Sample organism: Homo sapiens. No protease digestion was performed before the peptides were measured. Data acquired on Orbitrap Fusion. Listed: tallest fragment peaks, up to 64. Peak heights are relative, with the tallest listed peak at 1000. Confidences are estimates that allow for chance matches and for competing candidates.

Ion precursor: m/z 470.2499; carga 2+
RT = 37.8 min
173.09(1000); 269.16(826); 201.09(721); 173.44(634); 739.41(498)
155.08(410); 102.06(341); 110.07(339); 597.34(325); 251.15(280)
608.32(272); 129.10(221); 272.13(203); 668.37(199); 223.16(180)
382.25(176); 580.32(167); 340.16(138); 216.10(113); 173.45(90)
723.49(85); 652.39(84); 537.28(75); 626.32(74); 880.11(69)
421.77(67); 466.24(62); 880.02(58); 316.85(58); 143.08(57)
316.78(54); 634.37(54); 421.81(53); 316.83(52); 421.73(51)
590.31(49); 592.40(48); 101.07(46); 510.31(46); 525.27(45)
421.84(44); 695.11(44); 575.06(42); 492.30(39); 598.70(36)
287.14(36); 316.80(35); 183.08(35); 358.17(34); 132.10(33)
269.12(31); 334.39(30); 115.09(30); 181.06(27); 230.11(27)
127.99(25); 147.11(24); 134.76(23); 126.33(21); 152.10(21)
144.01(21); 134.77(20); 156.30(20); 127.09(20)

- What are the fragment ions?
  173.09 a2, 269.16 y2, 201.09 b2, 739.41 y7, 102.06 E immonium, 110.07 H immonium, 597.34 y5, 251.15 y2-H2O, 272.13 b3, 668.37 y6, 382.25 y3, 216.10 SQ internal, 466.24 SQLH internal, 143.08 AA internal, 101.07 Q immonium, 510.31 y4, 492.30 y4-H2O, 287.14 ASQ internal, 183.08 b2-H2O, 358.17 AASQ internal, 132.10 y1, 269.12 ASQ-H2O internal, 115.09 AA-CO internal, 230.11 AAS internal

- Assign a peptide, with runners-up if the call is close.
  AEAASQLHI
Assignment confidence: almost certain, 99%
Close rivals: none

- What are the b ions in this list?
  b2 and b3.

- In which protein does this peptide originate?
  Protein NLRC5 (NLRC5, Q86WI3), residues 891 to 899.

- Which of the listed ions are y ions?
  y1, y2, y3, y4, y5, y6 and y7.

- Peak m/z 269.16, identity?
  The ion observed at m/z 269.16 is y2. It represents the last 2 residues (HI), charge 1+.